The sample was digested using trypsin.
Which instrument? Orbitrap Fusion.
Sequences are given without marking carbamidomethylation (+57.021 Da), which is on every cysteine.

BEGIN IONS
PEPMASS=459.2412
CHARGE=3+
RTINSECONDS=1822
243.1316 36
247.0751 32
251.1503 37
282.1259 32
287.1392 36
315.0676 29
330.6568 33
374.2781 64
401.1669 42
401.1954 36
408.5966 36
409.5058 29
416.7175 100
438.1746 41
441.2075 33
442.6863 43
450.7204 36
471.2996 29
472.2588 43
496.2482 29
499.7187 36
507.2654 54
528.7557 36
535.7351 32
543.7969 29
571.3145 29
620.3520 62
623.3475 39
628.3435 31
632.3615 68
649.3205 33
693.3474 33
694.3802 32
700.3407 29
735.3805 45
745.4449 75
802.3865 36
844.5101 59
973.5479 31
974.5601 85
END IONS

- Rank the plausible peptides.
  1. MDGVEVLEEVKK	99%

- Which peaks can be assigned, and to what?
  374.2781  y3
632.3615  y5
745.4449  y6
844.5101  y7
973.5479  y8
247.0751  b2

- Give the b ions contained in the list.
  b2.

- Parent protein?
  DNA-binding transcriptional response regulator, NtrC family, contains REC, AAA-type ATPase, and a Fis-type DNA-binding domains (zraR_2, A0AAC9GIK6, Flavobacterium anhuiense), residues 66 to 77 (other genes whose proteins hold it: 1).